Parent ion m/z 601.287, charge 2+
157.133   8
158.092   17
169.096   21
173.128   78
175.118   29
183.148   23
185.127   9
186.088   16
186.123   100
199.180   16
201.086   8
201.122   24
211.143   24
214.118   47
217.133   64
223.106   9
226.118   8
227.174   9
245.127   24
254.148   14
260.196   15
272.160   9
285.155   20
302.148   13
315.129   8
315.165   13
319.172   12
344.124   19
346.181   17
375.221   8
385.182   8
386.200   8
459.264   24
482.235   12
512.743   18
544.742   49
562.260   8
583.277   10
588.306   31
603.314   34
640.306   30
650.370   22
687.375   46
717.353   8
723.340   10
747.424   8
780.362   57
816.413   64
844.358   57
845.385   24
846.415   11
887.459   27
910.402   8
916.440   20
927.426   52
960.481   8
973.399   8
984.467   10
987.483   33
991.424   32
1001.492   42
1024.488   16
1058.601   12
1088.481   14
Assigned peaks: y1-NH3 at 158.092, y1 at 175.118, a2 at 183.148, b2 at 211.143, y2-NH3 at 245.127, y3-NH3 at 302.148, y3 at 319.172, y4 at 482.235, y10-CH4SO 2+ at 512.743, y10 2+ at 544.742, b5 at 562.260, y5 at 583.277, y6 at 640.306, y7-CH4SO at 723.340, y8-CH4SO at 780.362, y8 at 844.358, y9-CH4SO at 927.426, y9-H2O at 973.399, y9 at 991.424, y10 at 1088.481
Rank 1: IPFGM[Oxidation]GTYGSR
Assignment confidence: 0.99
Formula: C53H80N14O16S
Bond coverage: 8 of 10
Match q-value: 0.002
Measured neutral mass: 1200.559 Da

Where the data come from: Protein cleavage by trypsin. The instrument used was Q Exactive.